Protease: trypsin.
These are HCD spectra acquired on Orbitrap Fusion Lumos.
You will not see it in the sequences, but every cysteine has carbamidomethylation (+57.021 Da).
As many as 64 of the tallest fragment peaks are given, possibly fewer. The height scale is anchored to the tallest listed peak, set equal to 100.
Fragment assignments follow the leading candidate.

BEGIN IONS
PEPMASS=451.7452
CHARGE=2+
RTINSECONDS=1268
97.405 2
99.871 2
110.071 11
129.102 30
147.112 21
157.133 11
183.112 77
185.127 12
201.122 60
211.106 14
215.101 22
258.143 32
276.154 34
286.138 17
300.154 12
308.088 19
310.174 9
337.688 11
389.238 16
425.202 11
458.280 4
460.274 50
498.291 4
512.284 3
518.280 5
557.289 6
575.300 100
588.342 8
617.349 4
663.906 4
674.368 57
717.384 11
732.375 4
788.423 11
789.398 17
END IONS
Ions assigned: 147.112: y1, 276.154: y2, 389.238: y3, 460.274: y4, 575.300: y5, 674.368: y6, 337.688: y6++, 129.102: y1-H2O, 258.143: y2-H2O, 557.289: y5-H2O, 211.106: b2-H2O, 310.174: b3-H2O, 425.202: b4-H2O, 201.122: a2, 157.133: internal AI-CO, 185.127: internal AI, 215.101: internal VD, 286.138: internal VDA, 300.154: internal DAI
Proposed sequence: EVVDAIEK (near certain, 99%)
Precursor mass error: +0.2 ppm | Matched intensity: 74% | Cleavages seen: 6 of 7 | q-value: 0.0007 | Residues the ladder does not order: E1-V2